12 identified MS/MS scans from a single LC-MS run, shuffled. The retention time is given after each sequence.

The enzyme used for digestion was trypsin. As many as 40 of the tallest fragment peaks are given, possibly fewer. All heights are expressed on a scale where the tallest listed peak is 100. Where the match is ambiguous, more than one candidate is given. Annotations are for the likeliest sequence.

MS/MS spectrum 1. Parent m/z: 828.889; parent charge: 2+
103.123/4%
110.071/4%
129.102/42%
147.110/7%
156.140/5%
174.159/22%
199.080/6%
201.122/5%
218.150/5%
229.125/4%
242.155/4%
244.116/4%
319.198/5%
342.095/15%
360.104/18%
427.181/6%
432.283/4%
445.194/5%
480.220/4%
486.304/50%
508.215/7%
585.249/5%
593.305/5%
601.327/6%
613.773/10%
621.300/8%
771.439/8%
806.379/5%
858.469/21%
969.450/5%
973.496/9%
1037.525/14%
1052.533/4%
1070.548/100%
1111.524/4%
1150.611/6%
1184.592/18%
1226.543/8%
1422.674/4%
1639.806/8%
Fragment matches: 342.095 is b3-H2O; 360.104 is b3; 486.304 is y4; 585.249 is internal PDSGLD; 601.327 is y5; 771.439 is y7; 858.469 is y8; 973.496 is y9; 1052.533 is y10-H2O; 1070.548 is y10; 1184.592 is y11
Matches:
  EDDLNPDSGLDPTIR	0.99
Retention time: 30.3 min

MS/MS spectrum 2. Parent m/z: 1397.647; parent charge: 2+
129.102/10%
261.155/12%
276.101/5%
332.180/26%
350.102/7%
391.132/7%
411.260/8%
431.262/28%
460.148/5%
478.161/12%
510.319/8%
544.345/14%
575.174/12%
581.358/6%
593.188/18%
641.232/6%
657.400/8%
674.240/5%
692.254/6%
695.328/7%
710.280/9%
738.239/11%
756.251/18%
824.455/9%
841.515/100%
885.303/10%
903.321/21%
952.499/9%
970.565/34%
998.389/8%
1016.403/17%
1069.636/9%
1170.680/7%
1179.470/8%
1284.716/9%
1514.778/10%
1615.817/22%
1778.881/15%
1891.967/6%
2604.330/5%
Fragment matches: 129.102 is y1-H2O; 261.155 is y2; 276.101 is internal M(ox)Q; 350.102 is b3; 391.132 is internal M(ox)QD; 411.260 is internal PSLI; 431.262 is y4; 460.148 is b4-H2O; 478.161 is b4; 544.345 is y5; 575.174 is b5-H2O; 593.188 is b5; 692.254 is b6-CH4SO; 738.239 is b6-H2O; 756.251 is b6; 841.515 is y8; 885.303 is b7-H2O; 903.321 is b7; 970.565 is y9; 998.389 is b8-H2O; 1016.403 is b8; 1069.636 is y10; 1170.680 is y11; 1179.470 is b9; 1284.716 is y12; 1514.778 is y14; 1615.817 is y15; 1778.881 is y16; 1891.967 is y17
Matches:
  DSM(ox)QDYFLYTDDNTVEPSLIVANK	0.99
Retention time: 59.1 min

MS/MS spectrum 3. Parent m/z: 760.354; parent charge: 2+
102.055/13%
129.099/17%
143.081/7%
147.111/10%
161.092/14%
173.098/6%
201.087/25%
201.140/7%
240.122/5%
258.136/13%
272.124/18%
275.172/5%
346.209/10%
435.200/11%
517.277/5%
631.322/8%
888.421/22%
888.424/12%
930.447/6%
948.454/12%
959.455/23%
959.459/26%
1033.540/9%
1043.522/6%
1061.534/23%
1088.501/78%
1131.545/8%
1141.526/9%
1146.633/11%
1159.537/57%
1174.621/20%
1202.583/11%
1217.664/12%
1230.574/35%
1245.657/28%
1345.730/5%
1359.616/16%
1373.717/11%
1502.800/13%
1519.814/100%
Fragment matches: 102.055 is immonium E; 143.081 is y2-H2O; 161.092 is y2; 201.087 is internal AE; 272.124 is y3-H2O; 435.200 is b3; 631.322 is b5; 888.421 is b7; 959.459 is b8; 1088.501 is b9; 1131.545 is a10; 1141.526 is b10-H2O; 1159.537 is b10; 1202.583 is a11; 1230.574 is b11; 1359.616 is b12
Matches:
  DYRPVEQAEAAEAA	0.99
Retention time: 17.1 min

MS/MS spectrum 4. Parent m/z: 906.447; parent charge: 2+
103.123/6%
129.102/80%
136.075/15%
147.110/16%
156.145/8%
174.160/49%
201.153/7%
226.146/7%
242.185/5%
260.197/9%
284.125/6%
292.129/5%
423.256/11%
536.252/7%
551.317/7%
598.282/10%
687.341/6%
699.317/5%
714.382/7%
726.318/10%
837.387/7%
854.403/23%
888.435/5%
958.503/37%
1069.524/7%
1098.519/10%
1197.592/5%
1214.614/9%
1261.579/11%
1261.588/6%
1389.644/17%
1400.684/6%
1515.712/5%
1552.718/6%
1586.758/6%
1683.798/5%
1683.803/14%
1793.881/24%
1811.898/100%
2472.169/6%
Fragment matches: 129.102 is y1-H2O; 136.075 is immonium Y; 147.110 is y1; 242.185 is y2-H2O; 260.197 is y2; 284.125 is internal PAD; 423.256 is y3; 536.252 is internal QPFY; 551.317 is y4; 598.282 is b6; 699.317 is internal PFYQY; 714.382 is y5; 854.403 is b8; 958.503 is y7; 1069.524 is y8-NH3; 1098.519 is b10; 1197.592 is y9-NH3; 1214.614 is y9; 1261.588 is b11; 1389.644 is b12; 1400.684 is y11; 1515.712 is y12; 1552.718 is b13; 1586.758 is y13; 1683.803 is y14; 1811.898 is p
Matches:
  KPADADQQPFYQYLK	0.90
Retention time: 32.8 min

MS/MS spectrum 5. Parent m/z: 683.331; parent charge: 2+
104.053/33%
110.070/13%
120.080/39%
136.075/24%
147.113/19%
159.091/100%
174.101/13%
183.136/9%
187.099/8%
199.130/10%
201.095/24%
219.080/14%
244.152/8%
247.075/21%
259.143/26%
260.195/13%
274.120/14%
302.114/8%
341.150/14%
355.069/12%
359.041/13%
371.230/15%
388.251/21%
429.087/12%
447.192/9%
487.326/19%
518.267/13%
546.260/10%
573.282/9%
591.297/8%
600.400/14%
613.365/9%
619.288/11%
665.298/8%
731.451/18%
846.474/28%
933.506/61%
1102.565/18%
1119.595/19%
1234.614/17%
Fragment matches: 104.053 is immonium M; 147.113 is y1; 159.091 is immonium W; 219.080 is a2; 247.075 is b2; 260.195 is y2; 274.120 is internal WS; 302.114 is internal DW; 371.230 is y3-NH3; 388.251 is y3; 447.192 is internal SDML; 487.326 is y4; 600.400 is y5; 731.451 is y6; 846.474 is y7; 933.506 is y8; 1102.565 is y9-NH3; 1119.595 is y9; 1234.614 is y10
Matches:
  MDWSDMLVQLK	0.99
Retention time: 68.5 min

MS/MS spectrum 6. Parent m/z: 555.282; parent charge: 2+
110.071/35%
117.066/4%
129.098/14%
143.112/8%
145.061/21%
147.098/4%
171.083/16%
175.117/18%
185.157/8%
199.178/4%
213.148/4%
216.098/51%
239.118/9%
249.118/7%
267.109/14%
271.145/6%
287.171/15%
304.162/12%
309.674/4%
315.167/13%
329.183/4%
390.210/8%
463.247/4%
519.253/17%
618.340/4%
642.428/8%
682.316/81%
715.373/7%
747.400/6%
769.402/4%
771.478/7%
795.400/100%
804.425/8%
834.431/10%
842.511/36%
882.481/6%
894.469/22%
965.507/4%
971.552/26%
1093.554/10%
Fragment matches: 117.066 is a2; 145.061 is b2; 175.117 is y1; 216.098 is b3; 287.171 is a4; 315.167 is b4; 390.210 is y3; 519.253 is y4; 682.316 is y5; 795.400 is y6; 894.469 is y7; 965.507 is y8
Matches:
  SGAVLYENTR	0.99
Probably mixed in: HEAEGVVIVR, 2+, precursor 554.81. Ions: 267.109 is b2; 642.428 is y6; 771.478 is y7; 842.511 is y8; 971.552 is y9
Retention time: 7.7 min

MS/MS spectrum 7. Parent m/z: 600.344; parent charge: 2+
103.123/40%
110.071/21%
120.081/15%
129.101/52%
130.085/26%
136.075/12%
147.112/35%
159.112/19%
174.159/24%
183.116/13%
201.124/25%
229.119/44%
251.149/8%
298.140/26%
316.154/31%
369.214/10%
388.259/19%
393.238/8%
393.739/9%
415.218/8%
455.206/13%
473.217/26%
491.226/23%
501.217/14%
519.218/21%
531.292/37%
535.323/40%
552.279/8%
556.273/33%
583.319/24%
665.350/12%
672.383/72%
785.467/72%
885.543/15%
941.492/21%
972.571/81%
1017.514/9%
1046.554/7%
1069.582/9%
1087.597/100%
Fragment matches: 110.071 is immonium H; 120.081 is immonium F; 129.101 is y1-H2O; 130.085 is y1-NH3; 147.112 is y1; 201.124 is a2; 229.119 is b2; 251.149 is internal LH; 298.140 is b3-H2O; 316.154 is b3; 388.259 is y4; 393.238 is y7^2; 415.218 is b4; 535.323 is y5; 665.350 is b6; 672.383 is y6; 785.467 is y7; 1069.582 is y10-NH3
Matches:
  IDSVLHFAGLK	0.98
Retention time: 40.9 min

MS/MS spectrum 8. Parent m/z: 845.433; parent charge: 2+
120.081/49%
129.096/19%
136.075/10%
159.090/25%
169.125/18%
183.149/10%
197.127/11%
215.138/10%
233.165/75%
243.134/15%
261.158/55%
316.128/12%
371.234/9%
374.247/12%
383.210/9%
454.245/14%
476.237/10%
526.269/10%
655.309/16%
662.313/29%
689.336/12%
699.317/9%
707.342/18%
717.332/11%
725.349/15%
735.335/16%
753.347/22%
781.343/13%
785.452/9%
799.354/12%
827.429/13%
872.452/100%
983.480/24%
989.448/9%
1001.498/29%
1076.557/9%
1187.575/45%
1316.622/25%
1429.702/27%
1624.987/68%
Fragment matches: 120.081 is immonium F; 159.090 is immonium W; 215.138 is internal LE-CO; 233.165 is a2; 243.134 is internal LE; 261.158 is b2; 316.128 is internal EW; 374.247 is b3; 476.237 is y4; 526.269 is internal WEPI; 655.309 is internal PIWEE; 662.313 is y5; 872.452 is y7; 983.480 is y8-H2O; 1001.498 is y8; 1187.575 is y9; 1316.622 is y10; 1429.702 is y11
Matches:
  FILEWEPIWEEAK	0.99
Retention time: 76.2 min

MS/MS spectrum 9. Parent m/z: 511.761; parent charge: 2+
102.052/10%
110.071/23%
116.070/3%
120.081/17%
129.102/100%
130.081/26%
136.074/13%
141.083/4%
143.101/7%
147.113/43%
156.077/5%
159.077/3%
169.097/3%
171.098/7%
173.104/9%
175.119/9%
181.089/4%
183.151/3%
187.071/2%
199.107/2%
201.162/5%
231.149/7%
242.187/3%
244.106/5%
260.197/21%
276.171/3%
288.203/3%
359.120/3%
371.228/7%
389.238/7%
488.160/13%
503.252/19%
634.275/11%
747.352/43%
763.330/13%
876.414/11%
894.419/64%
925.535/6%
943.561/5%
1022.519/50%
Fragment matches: 120.081 is immonium F; 129.102 is y1-H2O; 147.113 is y1; 242.187 is y2-H2O; 260.197 is y2; 276.171 is b2; 359.120 is internal NED; 371.228 is y3-H2O; 389.238 is y3; 488.160 is internal NEDE; 503.252 is p-NH3^2; 634.275 is b5; 747.352 is y6; 763.330 is b6; 876.414 is b7; 894.419 is y7; 1022.519 is p
Matches:
  KFNEDELK	0.99
Retention time: 6.2 min

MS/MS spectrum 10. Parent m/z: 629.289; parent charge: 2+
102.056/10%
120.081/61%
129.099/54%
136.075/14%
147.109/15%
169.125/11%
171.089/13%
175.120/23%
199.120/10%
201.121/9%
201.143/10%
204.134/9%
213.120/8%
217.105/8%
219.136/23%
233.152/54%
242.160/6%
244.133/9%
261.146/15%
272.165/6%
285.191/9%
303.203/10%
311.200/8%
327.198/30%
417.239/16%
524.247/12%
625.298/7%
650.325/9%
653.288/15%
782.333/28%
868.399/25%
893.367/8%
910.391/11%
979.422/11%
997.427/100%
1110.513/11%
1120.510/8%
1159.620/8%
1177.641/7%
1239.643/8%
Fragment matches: 102.056 is immonium E; 120.081 is immonium F; 136.075 is immonium Y; 175.120 is y1; 524.247 is y4; 653.288 is y5; 782.333 is y6; 893.367 is y7-NH3; 910.391 is y7; 979.422 is y8-H2O; 997.427 is y8; 1110.513 is y9
Matches:
  FLSQEEYADR	0.99
Retention time: 12.3 min

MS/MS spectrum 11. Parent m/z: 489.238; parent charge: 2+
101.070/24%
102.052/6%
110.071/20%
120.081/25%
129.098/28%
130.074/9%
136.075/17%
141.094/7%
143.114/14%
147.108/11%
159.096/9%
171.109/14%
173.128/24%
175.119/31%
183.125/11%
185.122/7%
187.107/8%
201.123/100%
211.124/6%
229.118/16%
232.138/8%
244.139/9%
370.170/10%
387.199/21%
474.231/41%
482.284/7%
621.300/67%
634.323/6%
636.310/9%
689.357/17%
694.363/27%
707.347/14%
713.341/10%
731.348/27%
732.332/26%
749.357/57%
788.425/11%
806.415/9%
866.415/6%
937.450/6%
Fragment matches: 101.070 is immonium Q; 120.081 is immonium F; 175.119 is y1; 201.123 is a2; 229.118 is b2; 370.170 is y3-NH3; 387.199 is y3; 474.231 is y4; 621.300 is y5; 731.348 is y6-H2O; 732.332 is y6-NH3; 749.357 is y6
Matches:
  DIQFSPDR	0.99
Retention time: 17.3 min

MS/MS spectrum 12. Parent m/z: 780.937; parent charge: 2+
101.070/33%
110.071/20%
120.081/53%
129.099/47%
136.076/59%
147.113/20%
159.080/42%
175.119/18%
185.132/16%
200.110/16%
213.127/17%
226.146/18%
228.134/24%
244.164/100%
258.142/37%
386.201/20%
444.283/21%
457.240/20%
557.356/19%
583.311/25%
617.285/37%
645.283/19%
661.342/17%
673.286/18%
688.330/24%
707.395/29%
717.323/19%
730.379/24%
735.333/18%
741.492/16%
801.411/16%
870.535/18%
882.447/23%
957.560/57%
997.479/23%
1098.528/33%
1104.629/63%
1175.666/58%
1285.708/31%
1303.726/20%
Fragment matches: 101.070 is immonium Q; 120.081 is immonium F; 147.113 is y1; 228.134 is internal VQ; 244.164 is y2; 258.142 is b3; 386.201 is b4; 444.283 is y4; 457.240 is b5; 557.356 is y5; 741.492 is y7; 870.535 is y8; 957.560 is y9; 1104.629 is y10; 1175.666 is y11; 1285.708 is y12-H2O; 1303.726 is y12
Matches:
  TGVQAFSEALLSIPK	0.99
Retention time: 63.2 min